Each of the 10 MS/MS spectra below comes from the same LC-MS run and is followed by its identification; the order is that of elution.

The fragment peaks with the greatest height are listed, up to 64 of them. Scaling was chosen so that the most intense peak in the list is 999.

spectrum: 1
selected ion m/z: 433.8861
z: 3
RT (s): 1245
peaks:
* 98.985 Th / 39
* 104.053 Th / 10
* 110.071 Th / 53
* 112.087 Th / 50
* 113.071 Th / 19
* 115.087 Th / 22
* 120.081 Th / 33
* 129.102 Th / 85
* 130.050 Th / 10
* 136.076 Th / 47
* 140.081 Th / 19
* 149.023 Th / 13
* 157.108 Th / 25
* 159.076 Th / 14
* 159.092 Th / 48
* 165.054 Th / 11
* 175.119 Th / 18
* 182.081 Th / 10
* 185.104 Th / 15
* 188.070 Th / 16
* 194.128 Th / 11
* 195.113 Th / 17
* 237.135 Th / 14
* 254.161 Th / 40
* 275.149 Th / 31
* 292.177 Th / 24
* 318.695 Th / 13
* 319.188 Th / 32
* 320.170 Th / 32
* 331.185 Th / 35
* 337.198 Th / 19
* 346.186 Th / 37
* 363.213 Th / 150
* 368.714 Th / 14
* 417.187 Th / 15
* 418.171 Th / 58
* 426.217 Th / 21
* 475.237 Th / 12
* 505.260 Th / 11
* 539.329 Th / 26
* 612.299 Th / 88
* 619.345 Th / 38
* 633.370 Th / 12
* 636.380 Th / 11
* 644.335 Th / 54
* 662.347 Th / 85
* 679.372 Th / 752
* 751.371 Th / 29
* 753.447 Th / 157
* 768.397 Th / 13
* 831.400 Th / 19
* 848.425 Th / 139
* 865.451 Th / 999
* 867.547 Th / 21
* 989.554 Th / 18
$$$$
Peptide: RYDPRHNRW 99%
Precursor error: -1.2 ppm; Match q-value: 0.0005
Identified fragments: imm. H at 110.07 | imm. R-17 at 112.09 | imm. Y at 136.08 | imm. W at 159.09 | PR internal at 254.16 | a2 at 292.18 | b2 at 320.17 | b3-18 at 417.19 | b3-17 at 418.17 | y3 at 475.24 | PRHN internal at 505.26 | y4 at 612.30 | y5-17 at 751.37 | y5 at 768.40 | y6-17 at 848.43 | y6 at 865.45

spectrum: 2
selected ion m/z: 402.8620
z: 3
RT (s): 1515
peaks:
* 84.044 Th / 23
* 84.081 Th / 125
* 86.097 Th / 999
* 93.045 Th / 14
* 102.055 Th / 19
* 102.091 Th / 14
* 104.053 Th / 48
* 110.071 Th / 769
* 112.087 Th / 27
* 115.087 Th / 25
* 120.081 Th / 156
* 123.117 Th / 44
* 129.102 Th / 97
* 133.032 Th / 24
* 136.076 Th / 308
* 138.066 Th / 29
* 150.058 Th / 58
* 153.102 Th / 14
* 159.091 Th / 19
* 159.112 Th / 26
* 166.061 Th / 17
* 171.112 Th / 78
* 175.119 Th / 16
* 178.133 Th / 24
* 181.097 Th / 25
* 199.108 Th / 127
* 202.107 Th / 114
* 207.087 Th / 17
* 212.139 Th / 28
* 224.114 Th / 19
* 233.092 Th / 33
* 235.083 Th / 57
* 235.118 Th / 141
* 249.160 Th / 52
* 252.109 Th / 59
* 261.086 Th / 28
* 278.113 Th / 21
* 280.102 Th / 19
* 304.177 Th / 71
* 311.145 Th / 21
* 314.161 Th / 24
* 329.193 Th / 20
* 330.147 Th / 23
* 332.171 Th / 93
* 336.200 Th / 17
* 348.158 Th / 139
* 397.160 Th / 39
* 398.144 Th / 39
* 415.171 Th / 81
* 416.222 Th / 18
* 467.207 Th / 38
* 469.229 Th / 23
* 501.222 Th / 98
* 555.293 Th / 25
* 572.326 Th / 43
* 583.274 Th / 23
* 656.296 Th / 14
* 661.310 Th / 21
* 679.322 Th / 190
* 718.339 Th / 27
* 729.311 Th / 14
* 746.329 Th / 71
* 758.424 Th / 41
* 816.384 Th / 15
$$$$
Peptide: IYNHPPHPTM 90%
Precursor error: -0.8 ppm; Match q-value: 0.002
Identified fragments: imm. L/I at 86.10 | imm. M at 104.05 | imm. H at 110.07 | imm. Y at 136.08 | y1 at 150.06 | PT-28 internal at 171.11 | PT-18 internal at 181.10 | PT internal at 199.11 | NH-28 internal at 224.11 | y2-18 at 233.09 | HP internal at 235.12 | a2 at 249.16 | NH internal at 252.11 | YN internal at 278.11 | y3-18 at 330.15 | HPP internal at 332.17 | y3 at 348.16 | YNH internal at 415.17 | y4-18 at 467.21 | HPPH internal at 469.23 | y6-18 at 661.31 | y6 at 679.32 | y7 at 816.38

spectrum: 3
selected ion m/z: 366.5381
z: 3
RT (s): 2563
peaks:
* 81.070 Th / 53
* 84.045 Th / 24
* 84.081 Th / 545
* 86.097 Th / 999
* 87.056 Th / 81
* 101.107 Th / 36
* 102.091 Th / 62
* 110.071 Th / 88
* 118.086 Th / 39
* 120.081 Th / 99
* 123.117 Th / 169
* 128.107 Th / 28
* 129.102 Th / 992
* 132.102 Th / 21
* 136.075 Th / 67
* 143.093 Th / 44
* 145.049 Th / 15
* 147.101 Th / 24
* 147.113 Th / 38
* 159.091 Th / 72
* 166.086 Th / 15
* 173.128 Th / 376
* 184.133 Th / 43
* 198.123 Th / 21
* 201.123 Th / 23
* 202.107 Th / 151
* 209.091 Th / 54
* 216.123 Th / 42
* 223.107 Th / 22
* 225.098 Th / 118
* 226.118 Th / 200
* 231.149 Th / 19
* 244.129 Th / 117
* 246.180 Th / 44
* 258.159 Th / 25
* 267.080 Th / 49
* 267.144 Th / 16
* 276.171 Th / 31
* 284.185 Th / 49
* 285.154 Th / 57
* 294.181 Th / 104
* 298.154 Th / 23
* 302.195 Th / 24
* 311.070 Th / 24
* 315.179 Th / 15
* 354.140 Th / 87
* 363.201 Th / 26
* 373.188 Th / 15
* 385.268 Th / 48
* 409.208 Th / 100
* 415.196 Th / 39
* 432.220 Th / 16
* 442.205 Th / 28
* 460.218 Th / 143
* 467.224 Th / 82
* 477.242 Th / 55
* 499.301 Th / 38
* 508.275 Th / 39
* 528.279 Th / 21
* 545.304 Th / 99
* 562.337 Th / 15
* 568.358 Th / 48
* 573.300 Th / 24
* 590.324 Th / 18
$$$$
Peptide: KFSNIVDKF 99%
Precursor error: +0.7 ppm; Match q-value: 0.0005
Identified fragments: imm. K-17 at 84.08 | imm. L/I at 86.10 | imm. N at 87.06 | a1 at 101.11 | imm. F at 120.08 | y1 at 166.09 | b2-18 at 258.16 | b2 at 276.17 | y2 at 294.18 | b3 at 363.20 | y3 at 409.21 | b4-17 at 460.22 | b4 at 477.24 | y4 at 508.28 | a5 at 562.34 | b5-17 at 573.30 | b5 at 590.32

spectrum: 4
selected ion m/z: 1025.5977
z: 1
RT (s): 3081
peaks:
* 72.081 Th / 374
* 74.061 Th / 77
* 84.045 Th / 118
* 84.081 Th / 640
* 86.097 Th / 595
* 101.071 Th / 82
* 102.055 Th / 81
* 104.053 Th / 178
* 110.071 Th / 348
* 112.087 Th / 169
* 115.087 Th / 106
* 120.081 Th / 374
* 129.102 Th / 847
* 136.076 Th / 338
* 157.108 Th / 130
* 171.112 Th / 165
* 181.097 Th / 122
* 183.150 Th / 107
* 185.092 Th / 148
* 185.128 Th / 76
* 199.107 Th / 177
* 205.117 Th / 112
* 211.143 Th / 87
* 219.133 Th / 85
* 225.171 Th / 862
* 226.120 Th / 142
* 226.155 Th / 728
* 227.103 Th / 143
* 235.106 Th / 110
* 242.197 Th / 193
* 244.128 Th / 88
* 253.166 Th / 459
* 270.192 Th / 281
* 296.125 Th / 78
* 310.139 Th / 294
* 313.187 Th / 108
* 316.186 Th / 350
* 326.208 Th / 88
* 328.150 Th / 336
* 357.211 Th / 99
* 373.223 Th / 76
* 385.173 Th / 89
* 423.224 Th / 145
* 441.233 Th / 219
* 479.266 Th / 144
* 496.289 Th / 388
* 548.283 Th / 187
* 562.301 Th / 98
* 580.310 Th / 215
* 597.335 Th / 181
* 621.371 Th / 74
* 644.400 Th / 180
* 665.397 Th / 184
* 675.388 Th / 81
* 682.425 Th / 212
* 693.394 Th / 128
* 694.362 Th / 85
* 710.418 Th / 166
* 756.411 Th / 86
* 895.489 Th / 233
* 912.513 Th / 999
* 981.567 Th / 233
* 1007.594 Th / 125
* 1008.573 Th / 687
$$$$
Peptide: RLPETLPSL 99%
Precursor error: -1.2 ppm; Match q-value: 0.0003
Identified fragments: imm. T at 74.06 | imm. E-18 at 84.05 | imm. L/I at 86.10 | imm. E at 102.06 | imm. R-17 at 112.09 | y2 at 219.13 | a2 at 242.20 | b2 at 270.19 | PET-18 internal at 310.14 | y3 at 316.19 | PET internal at 328.15 | LPET internal at 441.23 | b4 at 496.29 | b5-17 at 580.31 | b5 at 597.34 | a6 at 682.43 | b6-17 at 693.39 | b6 at 710.42 | y7 at 756.41 | parent-18 at 1007.59 | parent-17 at 1008.57

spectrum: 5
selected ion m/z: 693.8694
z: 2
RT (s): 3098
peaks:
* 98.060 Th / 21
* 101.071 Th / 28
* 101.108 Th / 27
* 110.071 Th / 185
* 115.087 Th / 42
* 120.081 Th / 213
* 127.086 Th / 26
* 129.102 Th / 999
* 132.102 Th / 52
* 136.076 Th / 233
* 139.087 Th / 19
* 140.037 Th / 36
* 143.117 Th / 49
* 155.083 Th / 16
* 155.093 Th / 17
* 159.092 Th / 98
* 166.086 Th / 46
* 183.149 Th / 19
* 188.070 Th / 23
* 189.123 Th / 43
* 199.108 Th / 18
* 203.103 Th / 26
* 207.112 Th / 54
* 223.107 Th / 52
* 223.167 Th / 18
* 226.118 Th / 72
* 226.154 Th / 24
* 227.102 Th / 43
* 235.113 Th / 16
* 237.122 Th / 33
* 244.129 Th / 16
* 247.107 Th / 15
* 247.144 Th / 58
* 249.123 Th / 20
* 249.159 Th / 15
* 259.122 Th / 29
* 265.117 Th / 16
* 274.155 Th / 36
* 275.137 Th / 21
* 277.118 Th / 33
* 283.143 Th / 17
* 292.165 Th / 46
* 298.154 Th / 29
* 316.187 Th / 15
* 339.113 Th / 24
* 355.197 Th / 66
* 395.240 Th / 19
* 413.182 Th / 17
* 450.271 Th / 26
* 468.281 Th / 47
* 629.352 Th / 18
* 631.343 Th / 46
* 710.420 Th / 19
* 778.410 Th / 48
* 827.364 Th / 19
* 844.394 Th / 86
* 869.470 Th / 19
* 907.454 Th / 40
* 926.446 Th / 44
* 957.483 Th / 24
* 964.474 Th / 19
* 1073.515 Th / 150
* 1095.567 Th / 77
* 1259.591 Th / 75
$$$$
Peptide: KYPEKLYFEGL 90%
Precursor error: +0.8 ppm; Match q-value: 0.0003
Identified fragments: a1 at 101.11 | imm. F at 120.08 | y1 at 132.10 | imm. Y at 136.08 | y2 at 189.12 | b2-18 at 274.16 | b2-17 at 275.14 | b2 at 292.17 | PEK internal at 355.20 | PEKL internal at 468.28 | PEKLY internal at 631.34 | PEKLYF internal at 778.41 | y7 at 869.47 | y9 at 1095.57

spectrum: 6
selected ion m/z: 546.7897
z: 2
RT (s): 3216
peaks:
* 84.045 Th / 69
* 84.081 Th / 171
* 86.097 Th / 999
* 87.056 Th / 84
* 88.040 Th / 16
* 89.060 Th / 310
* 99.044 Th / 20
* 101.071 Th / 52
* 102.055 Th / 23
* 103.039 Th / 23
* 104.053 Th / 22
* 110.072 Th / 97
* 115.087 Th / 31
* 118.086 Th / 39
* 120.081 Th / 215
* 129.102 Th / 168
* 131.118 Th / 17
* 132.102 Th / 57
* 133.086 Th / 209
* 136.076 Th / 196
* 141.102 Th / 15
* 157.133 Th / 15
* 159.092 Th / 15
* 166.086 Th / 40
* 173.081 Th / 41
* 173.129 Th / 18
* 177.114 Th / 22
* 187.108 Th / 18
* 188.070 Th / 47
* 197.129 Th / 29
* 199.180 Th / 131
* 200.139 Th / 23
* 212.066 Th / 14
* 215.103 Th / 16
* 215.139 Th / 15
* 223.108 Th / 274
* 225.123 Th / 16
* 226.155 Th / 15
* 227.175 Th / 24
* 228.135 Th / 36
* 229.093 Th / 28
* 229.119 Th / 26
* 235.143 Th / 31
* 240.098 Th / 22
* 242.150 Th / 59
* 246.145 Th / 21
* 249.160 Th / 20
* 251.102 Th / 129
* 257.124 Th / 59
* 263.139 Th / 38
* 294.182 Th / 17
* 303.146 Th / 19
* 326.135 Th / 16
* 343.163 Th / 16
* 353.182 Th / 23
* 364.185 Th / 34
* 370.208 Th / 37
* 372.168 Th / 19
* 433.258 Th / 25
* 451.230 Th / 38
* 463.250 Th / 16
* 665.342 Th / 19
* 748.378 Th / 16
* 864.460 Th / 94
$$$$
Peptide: SYIQQINNL 90%
Precursor error: +3.4 ppm; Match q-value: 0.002
Identified fragments: imm. Q-17 at 84.05 | imm. L/I at 86.10 | imm. N at 87.06 | imm. Q at 101.07 | y1 at 132.10 | imm. Y at 136.08 | a2 at 223.11 | y2-18 at 228.14 | y2-17 at 229.12 | y2 at 246.15 | b2 at 251.10 | y3-17 at 343.16 | b3 at 364.19 | IQQ internal at 370.21

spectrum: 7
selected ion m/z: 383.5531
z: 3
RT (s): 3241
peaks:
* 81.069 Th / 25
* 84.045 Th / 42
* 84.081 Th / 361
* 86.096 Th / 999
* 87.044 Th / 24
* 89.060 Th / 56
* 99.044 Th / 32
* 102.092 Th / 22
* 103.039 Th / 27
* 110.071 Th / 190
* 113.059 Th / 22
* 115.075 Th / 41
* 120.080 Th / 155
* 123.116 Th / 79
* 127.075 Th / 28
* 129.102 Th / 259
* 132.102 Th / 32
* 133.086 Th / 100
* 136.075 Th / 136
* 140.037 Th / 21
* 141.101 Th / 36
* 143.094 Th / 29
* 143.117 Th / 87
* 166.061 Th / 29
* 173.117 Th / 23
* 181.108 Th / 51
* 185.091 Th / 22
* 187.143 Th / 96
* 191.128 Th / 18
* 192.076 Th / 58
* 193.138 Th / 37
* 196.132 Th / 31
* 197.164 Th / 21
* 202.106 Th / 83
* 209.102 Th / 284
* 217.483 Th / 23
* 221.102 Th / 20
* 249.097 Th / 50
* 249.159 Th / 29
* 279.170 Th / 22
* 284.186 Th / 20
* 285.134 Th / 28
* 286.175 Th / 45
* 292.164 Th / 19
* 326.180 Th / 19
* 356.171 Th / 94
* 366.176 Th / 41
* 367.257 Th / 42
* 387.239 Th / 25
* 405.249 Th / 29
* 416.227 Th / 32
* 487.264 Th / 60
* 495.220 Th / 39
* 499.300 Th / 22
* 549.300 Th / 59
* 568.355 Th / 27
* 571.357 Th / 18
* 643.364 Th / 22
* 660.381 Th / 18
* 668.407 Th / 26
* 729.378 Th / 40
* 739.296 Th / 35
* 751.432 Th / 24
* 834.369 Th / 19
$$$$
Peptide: KYLSGIAHFL 99%
Precursor error: -1.3 ppm; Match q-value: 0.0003
Identified fragments: imm. K-17 at 84.08 | imm. L/I at 86.10 | imm. H at 110.07 | imm. F at 120.08 | y1 at 132.10 | imm. Y at 136.08 | y2 at 279.17 | b2 at 292.16 | AHF internal at 356.17 | b3-18 at 387.24 | b3 at 405.25 | y3 at 416.23 | y4 at 487.26 | b5 at 549.30

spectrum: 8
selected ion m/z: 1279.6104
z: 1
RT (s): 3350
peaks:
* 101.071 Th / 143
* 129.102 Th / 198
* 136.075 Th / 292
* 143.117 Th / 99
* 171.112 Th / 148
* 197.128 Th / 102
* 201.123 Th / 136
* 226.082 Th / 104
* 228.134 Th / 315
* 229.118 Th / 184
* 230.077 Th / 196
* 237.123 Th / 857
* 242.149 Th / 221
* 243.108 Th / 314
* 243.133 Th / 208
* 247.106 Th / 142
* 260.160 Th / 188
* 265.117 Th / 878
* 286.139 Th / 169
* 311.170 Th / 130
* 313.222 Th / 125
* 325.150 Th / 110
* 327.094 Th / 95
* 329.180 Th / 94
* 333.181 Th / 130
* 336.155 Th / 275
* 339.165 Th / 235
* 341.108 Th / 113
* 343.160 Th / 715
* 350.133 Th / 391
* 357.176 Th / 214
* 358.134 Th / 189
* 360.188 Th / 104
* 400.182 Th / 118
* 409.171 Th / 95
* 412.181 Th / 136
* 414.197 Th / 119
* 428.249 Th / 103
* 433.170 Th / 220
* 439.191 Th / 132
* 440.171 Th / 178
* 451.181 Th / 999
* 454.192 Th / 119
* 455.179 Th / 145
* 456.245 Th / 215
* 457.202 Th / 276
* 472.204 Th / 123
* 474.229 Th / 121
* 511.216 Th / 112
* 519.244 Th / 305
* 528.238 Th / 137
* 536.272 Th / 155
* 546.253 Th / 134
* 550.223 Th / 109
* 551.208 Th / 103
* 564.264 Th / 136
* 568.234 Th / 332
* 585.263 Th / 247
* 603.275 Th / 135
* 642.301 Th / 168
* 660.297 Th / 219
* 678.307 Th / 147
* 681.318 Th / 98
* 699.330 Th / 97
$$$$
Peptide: TYADIGGLDNQI 99%
Precursor error: -4.7 ppm; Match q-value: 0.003
Identified fragments: imm. Q at 101.07 | imm. Y at 136.08 | IGG internal at 228.13 | a2 at 237.12 | y2-18 at 242.15 | y2 at 260.16 | b2 at 265.12 | DIG internal at 286.14 | b3 at 336.16 | LDN internal at 343.16 | YAD internal at 350.13 | ADIG internal at 357.18 | DNQ internal at 358.13 | GLDN internal at 400.18 | b4 at 451.18 | a5 at 536.27 | b5 at 564.26 | b6-18 at 603.28 | y6-17 at 642.30 | b7-18 at 660.30 | b7 at 678.31 | y7-17 at 699.33

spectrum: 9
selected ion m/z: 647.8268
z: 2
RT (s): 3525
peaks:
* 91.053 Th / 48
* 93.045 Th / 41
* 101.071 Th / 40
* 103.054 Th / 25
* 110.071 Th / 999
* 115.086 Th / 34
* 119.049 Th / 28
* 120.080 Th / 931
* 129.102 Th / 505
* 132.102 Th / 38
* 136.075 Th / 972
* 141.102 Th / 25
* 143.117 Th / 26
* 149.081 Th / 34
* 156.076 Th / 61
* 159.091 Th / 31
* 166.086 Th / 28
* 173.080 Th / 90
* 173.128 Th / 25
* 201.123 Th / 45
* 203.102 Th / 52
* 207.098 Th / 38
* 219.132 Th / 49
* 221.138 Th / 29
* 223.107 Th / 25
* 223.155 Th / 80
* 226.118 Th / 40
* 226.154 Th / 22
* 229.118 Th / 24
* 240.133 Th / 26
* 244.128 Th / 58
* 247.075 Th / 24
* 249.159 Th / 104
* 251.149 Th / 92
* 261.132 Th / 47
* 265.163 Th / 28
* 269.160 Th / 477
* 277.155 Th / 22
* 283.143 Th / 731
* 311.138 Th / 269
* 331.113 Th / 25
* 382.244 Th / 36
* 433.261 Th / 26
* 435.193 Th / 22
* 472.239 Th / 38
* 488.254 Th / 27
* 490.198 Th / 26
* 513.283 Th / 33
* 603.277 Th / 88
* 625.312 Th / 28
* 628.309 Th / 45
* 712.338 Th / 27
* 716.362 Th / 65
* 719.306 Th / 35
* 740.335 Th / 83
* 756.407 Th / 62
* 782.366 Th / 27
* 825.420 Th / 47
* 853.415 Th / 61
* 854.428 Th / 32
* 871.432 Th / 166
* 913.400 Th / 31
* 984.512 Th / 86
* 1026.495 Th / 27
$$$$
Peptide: FYIDKDMIHI 99%
Precursor error: -2.9 ppm; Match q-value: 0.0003
Identified fragments: imm. H at 110.07 | imm. F at 120.08 | y1 at 132.10 | imm. Y at 136.08 | ID-28 internal at 201.12 | ID internal at 229.12 | DK internal at 244.13 | DM internal at 247.08 | YI-28 internal at 249.16 | y2-18 at 251.15 | y2 at 269.16 | YI internal at 277.16 | a2 at 283.14 | b2 at 311.14 | y3 at 382.24 | IDKD internal at 472.24 | KDMI internal at 488.25 | DKDM internal at 490.20 | y4 at 513.28 | y5 at 628.31 | y6 at 756.41 | b6 at 782.37 | y7-18 at 853.42 | y7 at 871.43 | b7 at 913.40 | y8 at 984.51 | b8 at 1026.50

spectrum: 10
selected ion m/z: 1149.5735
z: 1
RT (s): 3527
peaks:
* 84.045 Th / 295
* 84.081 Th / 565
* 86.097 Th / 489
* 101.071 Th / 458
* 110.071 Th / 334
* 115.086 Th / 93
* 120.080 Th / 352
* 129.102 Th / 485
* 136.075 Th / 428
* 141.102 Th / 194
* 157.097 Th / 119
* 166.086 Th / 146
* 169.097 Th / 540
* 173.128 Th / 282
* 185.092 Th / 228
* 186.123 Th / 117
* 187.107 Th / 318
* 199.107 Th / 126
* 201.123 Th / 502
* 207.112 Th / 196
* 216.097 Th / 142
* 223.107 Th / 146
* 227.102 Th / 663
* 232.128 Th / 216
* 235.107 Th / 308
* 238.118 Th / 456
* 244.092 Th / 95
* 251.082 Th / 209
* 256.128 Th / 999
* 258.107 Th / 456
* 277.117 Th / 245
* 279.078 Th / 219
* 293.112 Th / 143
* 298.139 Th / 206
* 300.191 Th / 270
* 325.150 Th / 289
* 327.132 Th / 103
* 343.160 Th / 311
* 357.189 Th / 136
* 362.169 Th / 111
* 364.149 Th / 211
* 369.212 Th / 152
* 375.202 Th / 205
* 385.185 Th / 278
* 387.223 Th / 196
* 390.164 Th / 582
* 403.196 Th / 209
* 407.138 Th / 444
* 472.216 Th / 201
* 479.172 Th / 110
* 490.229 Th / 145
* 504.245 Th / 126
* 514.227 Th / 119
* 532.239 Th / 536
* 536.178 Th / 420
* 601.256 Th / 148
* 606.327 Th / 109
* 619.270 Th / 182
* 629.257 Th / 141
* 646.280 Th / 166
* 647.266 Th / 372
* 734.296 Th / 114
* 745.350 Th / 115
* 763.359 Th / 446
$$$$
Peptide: SLVSPASFENV 90%
Precursor error: -4.5 ppm; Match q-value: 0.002
Identified fragments: imm. E-18 at 84.05 | imm. L/I at 86.10 | imm. F at 120.08 | a2 at 173.13 | b2 at 201.12 | y2 at 232.13 | b3 at 300.19 | y3-18 at 343.16 | b4 at 387.22 | y4-18 at 490.23 | y7-18 at 745.35 | y7 at 763.36

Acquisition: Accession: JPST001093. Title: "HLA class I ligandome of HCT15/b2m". Sample source (organism): Homo sapiens. Prep note: protease digestion skipped. Measurements were performed with Q Exactive as the instrument.